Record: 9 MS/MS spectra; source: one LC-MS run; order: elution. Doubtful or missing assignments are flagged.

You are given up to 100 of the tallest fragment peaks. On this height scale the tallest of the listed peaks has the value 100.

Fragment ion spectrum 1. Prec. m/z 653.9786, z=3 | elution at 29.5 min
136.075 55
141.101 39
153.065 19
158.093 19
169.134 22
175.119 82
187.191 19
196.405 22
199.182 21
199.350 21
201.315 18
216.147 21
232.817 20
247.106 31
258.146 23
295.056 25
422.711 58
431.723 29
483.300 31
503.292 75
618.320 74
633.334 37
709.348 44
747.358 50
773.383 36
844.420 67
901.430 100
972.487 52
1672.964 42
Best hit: LLREDSC(cam)NAGPEDIQSR, 90%
Modified residues: carbamidomethylation on C7; Elemental formula: C78H130N26O31S; Bonds covered: 7 of 16; Observed mass: 1958.914 Da
Labelled peaks: y_1-NH3 158.09; y_1 175.12; a_2 199.18; y_7^2+ 422.71; y_4 503.29; y_5 618.32; y_6 747.36; y_7 844.42; y_8 901.43; y_9 972.49

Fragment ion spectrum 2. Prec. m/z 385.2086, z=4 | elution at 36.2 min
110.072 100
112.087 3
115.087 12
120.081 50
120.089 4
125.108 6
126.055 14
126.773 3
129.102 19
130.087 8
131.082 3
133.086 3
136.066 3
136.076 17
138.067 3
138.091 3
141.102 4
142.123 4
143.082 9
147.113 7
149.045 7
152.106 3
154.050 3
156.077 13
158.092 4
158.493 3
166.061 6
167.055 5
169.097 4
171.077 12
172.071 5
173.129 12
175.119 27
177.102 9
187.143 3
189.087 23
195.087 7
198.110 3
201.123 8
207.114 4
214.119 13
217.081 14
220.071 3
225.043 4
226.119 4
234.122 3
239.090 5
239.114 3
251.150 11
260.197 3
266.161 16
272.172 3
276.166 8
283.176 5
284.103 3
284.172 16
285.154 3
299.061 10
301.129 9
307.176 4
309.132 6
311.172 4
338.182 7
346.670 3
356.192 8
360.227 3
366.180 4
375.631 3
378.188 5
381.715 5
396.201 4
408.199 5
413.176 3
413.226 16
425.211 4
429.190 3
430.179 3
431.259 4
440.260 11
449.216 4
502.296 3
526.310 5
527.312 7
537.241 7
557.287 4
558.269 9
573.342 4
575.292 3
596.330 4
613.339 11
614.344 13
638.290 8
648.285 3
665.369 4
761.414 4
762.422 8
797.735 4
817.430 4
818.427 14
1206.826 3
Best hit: VNALDNLGQTSLHR, 80%
Observed mass: 1536.805 Da
Labelled peaks: imm. H 110.07; imm. R-NH3 112.09; y_1-NH3 158.09; y_1 175.12; b_2 214.12; b_3 285.15; y_5^2+ 307.18; y_5 613.34

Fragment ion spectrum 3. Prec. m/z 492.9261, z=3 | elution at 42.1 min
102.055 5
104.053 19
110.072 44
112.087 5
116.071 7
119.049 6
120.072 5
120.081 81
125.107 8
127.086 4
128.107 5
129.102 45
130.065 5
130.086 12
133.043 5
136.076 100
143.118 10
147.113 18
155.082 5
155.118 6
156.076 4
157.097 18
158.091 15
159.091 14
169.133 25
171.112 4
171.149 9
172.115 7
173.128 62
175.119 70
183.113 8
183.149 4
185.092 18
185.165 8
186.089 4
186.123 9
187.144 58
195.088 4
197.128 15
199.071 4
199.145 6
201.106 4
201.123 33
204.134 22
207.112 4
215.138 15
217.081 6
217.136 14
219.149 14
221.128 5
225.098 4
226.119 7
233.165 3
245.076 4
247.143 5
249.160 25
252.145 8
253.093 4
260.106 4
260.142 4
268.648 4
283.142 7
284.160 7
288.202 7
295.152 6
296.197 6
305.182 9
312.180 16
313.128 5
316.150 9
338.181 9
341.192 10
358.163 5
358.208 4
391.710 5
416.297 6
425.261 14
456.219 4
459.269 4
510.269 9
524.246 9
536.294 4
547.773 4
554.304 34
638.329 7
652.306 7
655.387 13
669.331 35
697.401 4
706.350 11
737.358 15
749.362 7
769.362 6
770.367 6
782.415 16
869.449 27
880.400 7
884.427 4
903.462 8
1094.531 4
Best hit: SPVVTIMGHVDHGK, 99%
Modified residues: none; Elemental formula: C64H105N19O19S; Bonds covered: 9 of 13; Observed mass: 1475.756 Da
Labelled peaks: imm. M 104.05; imm. H 110.07; y_1-H2O 129.10; y_1-NH3 130.09; y_1 147.11; a_2 157.10; b_2 185.09; y_2-H2O 186.12; y_2 204.13; b_3 284.16; y_3 341.19; y_4 456.22; y_10^2+ 547.77; y_12-NH3^2+ 638.33; y_7 749.36; y_8 880.40; y_10 1094.53
Probably co-isolated: LSLDELHR, charge 2, m/z 491.77; its peaks: y_1 175.12; b_2 201.12; y_2 312.18; y_3 425.26; y_4 554.30; y_5 669.33; y_6 782.42; y_7 869.45

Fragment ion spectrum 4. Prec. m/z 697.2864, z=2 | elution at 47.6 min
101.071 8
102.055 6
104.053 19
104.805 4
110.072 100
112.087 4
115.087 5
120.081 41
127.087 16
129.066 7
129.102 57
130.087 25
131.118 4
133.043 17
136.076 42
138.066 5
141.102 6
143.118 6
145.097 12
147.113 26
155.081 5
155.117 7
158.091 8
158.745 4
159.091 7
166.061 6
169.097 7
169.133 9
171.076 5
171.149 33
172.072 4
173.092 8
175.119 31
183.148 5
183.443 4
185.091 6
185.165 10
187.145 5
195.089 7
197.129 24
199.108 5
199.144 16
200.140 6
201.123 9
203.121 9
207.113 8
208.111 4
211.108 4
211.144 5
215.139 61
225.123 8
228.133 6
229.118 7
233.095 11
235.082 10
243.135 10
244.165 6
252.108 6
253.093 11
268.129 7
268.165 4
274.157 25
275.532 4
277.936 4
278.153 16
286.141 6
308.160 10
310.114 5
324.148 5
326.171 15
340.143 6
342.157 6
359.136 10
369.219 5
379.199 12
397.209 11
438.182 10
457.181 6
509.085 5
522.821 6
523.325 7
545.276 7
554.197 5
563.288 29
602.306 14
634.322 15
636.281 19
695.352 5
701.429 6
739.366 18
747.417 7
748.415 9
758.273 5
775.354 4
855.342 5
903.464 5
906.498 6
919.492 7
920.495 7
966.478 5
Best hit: FGHDWDPTC(cam)MK, 99%
Modified residues: carbamidomethylation on C9; Elemental formula: C61H84N16O18S2; Bonds covered: 7 of 10; Observed mass: 1392.558 Da
Labelled peaks: imm. M 104.05; imm. H 110.07; imm. F 120.08; y_1-H2O 129.10; y_1-NH3 130.09; imm. C(cam) 133.04; y_1 147.11; imm. W 159.09; y_2 278.15; int. GHD 310.11; b_3-H2O 324.15; b_3 342.16; int. PTC(cam) 359.14; y_3 438.18; b_4 457.18; int. HDWD 554.20; y_5 636.28; b_7 855.34

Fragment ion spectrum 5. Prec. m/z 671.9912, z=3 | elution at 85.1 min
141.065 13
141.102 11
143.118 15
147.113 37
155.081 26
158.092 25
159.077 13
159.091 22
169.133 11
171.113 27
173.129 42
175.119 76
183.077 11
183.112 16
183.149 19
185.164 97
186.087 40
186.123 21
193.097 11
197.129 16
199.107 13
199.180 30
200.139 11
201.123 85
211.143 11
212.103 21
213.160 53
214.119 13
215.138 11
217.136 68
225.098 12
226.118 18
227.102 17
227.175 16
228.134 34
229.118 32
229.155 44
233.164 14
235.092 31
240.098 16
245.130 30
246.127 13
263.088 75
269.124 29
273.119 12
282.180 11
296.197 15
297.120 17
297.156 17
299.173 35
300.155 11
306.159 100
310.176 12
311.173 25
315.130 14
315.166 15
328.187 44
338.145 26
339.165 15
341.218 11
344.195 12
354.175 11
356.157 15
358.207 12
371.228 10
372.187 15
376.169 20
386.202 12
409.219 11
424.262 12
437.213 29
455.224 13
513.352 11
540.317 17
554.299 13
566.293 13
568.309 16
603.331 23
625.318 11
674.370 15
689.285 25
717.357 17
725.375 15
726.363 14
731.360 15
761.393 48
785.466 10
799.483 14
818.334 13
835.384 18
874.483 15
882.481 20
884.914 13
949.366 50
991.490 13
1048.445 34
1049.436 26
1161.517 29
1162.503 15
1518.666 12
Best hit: VLDAPGGGSVLVMEHMDMR, 99%
Modified residues: none; Elemental formula: C84H140N24O27S3; Bonds covered: 9 of 18; Observed mass: 2012.952 Da
Labelled peaks: y_1-NH3 158.09; y_1 175.12; a_2 185.16; int. PGG 212.10; b_2 213.16; int. APG 226.12; int. PGGG 269.12; int. LDA 300.16; y_2 306.16; b_3-H2O 310.18; b_3 328.19; int. PGGGS 356.16; int. PGGGSV 455.22; y_5 689.29; y_6 818.33; y_16-NH3^2+ 835.38; y_7 949.37; y_8 1048.45; y_9 1161.52

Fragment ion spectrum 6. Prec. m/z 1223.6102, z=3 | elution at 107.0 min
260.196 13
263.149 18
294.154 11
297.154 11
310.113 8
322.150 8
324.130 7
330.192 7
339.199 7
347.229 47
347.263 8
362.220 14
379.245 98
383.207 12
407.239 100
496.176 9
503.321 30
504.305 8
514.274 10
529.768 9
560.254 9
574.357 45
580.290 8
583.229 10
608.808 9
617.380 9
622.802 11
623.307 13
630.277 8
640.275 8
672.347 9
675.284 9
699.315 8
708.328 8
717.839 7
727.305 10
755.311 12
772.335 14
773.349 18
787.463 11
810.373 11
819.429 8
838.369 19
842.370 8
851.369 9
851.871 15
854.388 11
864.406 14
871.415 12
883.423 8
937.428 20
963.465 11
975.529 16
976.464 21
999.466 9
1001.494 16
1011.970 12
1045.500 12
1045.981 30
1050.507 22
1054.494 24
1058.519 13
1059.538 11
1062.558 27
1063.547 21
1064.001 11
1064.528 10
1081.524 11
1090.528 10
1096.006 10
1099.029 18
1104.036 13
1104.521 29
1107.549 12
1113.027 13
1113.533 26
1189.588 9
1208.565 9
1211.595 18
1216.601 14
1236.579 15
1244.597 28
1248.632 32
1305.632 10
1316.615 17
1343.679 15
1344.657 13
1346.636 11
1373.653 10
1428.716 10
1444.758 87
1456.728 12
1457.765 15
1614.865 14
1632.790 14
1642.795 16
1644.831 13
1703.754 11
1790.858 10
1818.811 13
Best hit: LGVHPLSC(cam)HGWVLGEHGDSSVPVWSGMNVAGVSLK, 99%
Modified residues: carbamidomethylation on C8; Elemental formula: C163H250N46O47S2; Bonds covered: 18 of 34; Observed mass: 3667.809 Da
Labelled peaks: y_2 260.20; int. GVH 294.15; int. HGD 310.11; int. GEH 324.13; y_3 347.23; a_4 379.25; int. PVW 383.21; b_4 407.24; y_5 503.32; b_10^2+ 529.77; y_6 574.36; b_6 617.38; b_11^2+ 622.80; b_11^2+ M+1 623.31; b_12^2+ 672.35; y_8 787.46; y_10 975.53; b_18^2+ 976.46; b_9 1001.49; b_20-H2O^2+ 1054.49; b_10 1058.52; y_11 1062.56; b_21-H2O^2+ 1104.04; b_21^2+ 1113.03; b_21^2+ M+1 1113.53; a_11 1216.60; b_11 1244.60; y_12 1248.63; b_12 1343.68; y_14 1444.76; b_13 1456.73; b_15 1642.80

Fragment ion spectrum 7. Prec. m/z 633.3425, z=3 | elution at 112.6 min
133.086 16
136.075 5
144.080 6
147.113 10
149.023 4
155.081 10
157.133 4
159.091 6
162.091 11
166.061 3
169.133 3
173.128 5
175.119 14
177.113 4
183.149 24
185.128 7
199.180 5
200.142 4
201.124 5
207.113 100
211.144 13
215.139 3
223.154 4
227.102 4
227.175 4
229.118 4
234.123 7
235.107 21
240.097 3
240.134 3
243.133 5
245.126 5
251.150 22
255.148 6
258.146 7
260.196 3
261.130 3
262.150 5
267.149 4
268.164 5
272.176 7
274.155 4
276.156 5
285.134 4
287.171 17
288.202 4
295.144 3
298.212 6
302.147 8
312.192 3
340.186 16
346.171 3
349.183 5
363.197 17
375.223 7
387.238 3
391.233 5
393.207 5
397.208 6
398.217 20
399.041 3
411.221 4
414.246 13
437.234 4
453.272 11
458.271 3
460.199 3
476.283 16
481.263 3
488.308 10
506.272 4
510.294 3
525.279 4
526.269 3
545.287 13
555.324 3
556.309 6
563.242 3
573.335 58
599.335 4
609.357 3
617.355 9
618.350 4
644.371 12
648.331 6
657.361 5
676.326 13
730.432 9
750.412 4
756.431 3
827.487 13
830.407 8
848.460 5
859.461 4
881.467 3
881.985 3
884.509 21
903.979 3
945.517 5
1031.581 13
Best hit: LAQIFKEIC(cam)DGIISYK, 90%
Modified residues: carbamidomethylation on C9; Elemental formula: C87H140N20O25S; Bonds covered: 7 of 15; Observed mass: 1897.006 Da
Labelled peaks: imm. Y 136.08; y_1 147.11; a_2 157.13; b_2 185.13; y_5^2+ 312.19; y_3 397.21; y_7^2+ 398.22; y_4 510.29; b_5-H2O 555.32; b_5-NH3 556.31; b_5 573.34

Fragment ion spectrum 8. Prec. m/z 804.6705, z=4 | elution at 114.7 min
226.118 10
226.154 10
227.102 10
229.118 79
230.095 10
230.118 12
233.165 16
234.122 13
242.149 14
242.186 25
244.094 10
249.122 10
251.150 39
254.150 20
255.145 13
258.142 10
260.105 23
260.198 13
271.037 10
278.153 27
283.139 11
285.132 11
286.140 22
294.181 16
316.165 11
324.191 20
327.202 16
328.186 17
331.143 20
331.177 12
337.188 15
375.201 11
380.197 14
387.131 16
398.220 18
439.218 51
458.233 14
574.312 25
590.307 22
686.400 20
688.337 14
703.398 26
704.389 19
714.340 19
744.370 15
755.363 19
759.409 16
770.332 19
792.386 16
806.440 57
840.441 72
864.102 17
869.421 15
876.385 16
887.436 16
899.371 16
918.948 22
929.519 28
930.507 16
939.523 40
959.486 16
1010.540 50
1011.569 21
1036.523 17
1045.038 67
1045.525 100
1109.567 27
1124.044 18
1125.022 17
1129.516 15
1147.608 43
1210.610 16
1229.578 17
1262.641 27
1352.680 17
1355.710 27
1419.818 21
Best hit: EVLDVAAGMIKPGVTTEEIDHAVHLAC(cam)IAR, 90%
Modified residues: carbamidomethylation on C27; Elemental formula: C139H231N39O44S2; Bonds covered: 9 of 29; Observed mass: 3214.653 Da
Labelled peaks: b_2 229.12; int. VAA 242.15; int. PGV 254.15; int. GVT 258.14; int. AGM 260.11; int. DVA 286.14; b_3-H2O 324.19; int. VLD 328.19; int. AAGM 331.14; b_4-H2O 439.22; y_10^2+ 574.31; y_5 590.31; y_6 703.40; y_13-NH3^2+ 744.37; y_7 840.44; y_8 939.52; y_17-NH3^2+ 959.49; y_9 1010.54; y_19-NH3^2+ 1036.52; y_19^2+ 1045.04; y_10 1147.61; y_11 1262.64

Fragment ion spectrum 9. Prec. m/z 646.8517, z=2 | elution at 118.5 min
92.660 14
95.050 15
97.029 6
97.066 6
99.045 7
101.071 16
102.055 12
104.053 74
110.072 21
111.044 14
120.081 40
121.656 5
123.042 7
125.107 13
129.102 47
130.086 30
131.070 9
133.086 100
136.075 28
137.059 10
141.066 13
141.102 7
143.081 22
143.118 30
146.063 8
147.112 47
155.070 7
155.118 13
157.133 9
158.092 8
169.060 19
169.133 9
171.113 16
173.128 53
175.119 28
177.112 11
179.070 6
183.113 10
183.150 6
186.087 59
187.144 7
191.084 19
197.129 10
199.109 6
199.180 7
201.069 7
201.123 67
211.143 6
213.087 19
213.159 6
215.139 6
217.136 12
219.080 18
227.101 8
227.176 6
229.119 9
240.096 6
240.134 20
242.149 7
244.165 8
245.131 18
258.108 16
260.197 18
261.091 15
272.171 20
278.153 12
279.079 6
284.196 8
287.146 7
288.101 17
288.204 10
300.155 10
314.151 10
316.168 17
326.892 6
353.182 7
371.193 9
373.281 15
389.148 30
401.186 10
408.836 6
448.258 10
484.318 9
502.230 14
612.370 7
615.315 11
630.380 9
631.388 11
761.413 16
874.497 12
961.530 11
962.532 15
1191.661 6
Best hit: LSMSLMEQLLK, 99%
Modified residues: none; Elemental formula: C56H101N13O17S2; Bonds covered: 8 of 10; Observed mass: 1291.689 Da
Labelled peaks: imm. Q 101.07; imm. E 102.06; imm. M 104.05; y_1-H2O 129.10; y_1-NH3 130.09; y_1 147.11; a_2 173.13; b_2-H2O 183.11; b_2 201.12; y_2 260.20; b_3-H2O 314.15; int. EQL-H2O 353.18; int. EQL 371.19; y_3 373.28; int. MEQ 389.15; b_4-H2O 401.19; y_4-NH3 484.32; int. LMEQ 502.23; y_5-H2O 612.37; y_5 630.38; y_6 761.41; y_7 874.50; y_8 961.53

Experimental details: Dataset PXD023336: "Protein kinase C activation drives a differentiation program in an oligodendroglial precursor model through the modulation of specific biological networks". Sample organism: Homo sapiens. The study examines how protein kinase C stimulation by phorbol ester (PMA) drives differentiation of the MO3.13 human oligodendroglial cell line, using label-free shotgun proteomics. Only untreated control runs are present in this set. Recorded for this sample: strain: MO3.13 oligodendroglial cell line; material: cells; treatment: untreated control; medium: DMEM high glucose with 10% FBS. Protease used: trypsin. Acquisition details: instrument Q Exactive, fragmentation HCD.